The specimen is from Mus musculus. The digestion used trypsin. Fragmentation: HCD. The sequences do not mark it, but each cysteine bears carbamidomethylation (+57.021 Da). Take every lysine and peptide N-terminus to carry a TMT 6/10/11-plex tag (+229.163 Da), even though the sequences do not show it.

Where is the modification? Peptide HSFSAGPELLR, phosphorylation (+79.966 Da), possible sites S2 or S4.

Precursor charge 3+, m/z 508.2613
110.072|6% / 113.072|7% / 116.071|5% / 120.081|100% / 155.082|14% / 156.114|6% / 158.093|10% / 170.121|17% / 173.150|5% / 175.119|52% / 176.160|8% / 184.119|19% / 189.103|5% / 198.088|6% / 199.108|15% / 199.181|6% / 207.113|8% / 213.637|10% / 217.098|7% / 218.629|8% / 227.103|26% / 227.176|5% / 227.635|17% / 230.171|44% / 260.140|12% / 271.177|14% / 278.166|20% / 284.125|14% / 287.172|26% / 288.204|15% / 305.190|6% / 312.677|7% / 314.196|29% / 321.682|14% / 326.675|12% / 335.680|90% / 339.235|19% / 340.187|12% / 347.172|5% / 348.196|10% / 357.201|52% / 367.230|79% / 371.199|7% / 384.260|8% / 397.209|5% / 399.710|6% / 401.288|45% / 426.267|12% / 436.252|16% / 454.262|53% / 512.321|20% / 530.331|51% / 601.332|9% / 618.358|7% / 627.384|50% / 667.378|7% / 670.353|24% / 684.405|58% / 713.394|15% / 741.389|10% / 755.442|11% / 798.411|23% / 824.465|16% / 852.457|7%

Ion(s) b2^2+ at 227.635, b2 at 454.262 and b3 at 601.332: match for S4, no match for S2. The peptide is HSFS[Phospho]AGPELLR, with the modification on S4.

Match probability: 99%
What each peak is: imm. H 110.072; imm. F 120.081; internal GP 155.082; y1-NH3 158.093; y1 175.119; b1^2+ 184.119; internal PE-CO 199.108; internal LL-CO 199.181; b2-H2O^2+ 218.629; internal PE 227.103; internal LL 227.176; b2^2+ 227.635; tag ion 230.171; y2-NH3 271.177; internal GPE 284.125; y2 288.204; y5-H2O^2+ 305.190; y5^2+ 314.196; b4-H3PO4^2+ 335.680; a1 339.235; internal PEL 340.187; b1 367.230; b5-H3PO4^2+ 371.199; y3-NH3 384.260; internal GPEL 397.209; b6-H3PO4^2+ 399.710; y3 401.288; a2 426.267; b2-H2O 436.252; b2 454.262; y4-H2O 512.321; y4 530.331; b3 601.332; y5 627.384; y6-NH3 667.378; b4-H3PO4 670.353; y6 684.405; b5-H3PO4 741.389; y7 755.442; b6-H3PO4 798.411; y8-H3PO4 824.465